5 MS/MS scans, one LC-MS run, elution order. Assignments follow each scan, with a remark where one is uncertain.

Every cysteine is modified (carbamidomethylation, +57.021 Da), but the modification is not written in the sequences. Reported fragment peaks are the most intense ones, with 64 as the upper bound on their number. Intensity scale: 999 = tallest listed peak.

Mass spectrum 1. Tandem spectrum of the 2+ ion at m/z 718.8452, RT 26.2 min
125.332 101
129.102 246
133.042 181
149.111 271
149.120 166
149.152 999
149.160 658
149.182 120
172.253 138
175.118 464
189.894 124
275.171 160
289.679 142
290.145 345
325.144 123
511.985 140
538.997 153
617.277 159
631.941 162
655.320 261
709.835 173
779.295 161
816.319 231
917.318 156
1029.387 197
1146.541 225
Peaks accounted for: -
Possible sequences: no peptide assigned

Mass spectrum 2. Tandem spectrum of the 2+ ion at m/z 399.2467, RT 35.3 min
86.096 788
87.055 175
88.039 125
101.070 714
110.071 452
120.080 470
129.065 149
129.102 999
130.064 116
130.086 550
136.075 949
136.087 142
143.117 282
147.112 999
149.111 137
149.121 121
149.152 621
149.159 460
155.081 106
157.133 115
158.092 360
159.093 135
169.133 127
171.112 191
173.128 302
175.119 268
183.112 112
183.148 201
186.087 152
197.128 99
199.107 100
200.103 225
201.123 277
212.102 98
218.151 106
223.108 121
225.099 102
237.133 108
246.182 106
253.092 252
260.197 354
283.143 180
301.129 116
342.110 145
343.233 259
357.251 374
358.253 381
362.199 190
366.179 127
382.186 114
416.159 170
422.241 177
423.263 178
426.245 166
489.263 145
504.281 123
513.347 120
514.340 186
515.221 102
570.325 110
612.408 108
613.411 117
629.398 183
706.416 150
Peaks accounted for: 86.096: immonium L/I; 87.055: a1; 129.102: y1-H2O; 130.086: y1-NH3; 147.112: y1; 158.092: a2; 186.087: b2; 260.197: y2; 357.251: y3; 513.347: y5; 612.408: y6
Possible sequences:
#1 NAVGVPIK	medium

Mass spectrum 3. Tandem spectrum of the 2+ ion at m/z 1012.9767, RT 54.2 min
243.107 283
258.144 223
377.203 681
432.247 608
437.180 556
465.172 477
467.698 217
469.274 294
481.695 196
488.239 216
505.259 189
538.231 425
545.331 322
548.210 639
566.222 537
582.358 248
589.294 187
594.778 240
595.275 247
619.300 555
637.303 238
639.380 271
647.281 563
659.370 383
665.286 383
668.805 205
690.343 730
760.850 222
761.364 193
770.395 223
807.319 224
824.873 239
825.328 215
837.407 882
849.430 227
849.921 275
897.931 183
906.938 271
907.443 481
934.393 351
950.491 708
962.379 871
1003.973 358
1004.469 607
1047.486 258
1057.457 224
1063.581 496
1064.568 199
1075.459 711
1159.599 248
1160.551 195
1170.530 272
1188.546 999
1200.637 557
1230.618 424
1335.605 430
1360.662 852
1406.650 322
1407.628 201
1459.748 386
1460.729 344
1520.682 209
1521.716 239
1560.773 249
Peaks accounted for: -
Possible sequences: none found

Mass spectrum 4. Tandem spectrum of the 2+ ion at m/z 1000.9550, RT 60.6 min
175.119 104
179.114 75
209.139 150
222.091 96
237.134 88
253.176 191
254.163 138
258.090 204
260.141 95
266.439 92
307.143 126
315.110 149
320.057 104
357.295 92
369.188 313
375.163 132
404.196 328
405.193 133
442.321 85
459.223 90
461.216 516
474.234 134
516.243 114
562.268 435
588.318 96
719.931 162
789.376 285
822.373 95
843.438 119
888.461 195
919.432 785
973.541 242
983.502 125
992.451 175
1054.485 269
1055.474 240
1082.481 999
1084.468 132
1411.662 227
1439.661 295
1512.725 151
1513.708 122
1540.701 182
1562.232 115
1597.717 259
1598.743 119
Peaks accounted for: -
Possible sequences: not identified

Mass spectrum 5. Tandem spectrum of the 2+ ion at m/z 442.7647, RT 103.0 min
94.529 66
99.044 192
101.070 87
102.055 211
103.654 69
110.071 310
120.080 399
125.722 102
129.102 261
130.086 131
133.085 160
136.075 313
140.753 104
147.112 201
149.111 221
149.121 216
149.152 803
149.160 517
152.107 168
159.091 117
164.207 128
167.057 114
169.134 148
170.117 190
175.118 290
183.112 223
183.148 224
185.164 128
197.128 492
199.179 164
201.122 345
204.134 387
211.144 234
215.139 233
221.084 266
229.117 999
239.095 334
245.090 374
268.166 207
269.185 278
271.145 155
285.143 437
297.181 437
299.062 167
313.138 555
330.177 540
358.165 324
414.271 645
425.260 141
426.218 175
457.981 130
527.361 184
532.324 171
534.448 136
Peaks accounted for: -
Possible sequences: no peptide assigned

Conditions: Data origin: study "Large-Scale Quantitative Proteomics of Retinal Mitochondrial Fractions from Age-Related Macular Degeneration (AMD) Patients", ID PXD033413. The sample was sourced from Homo sapiens. Experimental condition: material: retinal pigment epithelium, organelle-enriched fraction; clinical group: no AMD (Minnesota Grading System stage 1). The digestion used trypsin. Instrument | Orbitrap Fusion Lumos.